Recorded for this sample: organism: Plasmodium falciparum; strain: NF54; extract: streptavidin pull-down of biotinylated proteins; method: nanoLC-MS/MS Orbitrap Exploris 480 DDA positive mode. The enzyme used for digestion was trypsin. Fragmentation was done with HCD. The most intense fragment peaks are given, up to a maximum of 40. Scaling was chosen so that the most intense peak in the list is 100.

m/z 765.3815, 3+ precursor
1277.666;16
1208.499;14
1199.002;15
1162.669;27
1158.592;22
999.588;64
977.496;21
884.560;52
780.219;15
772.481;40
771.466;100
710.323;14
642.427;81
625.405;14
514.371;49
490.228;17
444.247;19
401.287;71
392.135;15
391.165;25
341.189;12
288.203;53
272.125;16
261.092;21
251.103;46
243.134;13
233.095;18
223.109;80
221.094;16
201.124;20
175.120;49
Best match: SYGTVSTGYTDYDLEQIILR (prob. 0.99)
Modified residues: none
Backbone bonds with an ion: 11 of 19
Precursor neutral mass: 2293.123 Da
Peptide ends: one end was not made by the enzyme
Explained peaks: 175.120 = y1+; 288.203 = y2+; 401.287 = y3+; 514.371 = y4+; 642.427 = y5+; 771.466 = y6+; 884.560 = y7+; 999.588 = y8+; 1162.669 = y9+; 1277.666 = y10+; 251.103 = b2+; 625.405 = y5-NH3+; 233.095 = b2-H2O+; 391.165 = b4-H2O+; 490.228 = b5-H2O+; 223.109 = a2+; 201.124 = int(TV); 221.094 = int(YG); 243.134 = int(LE)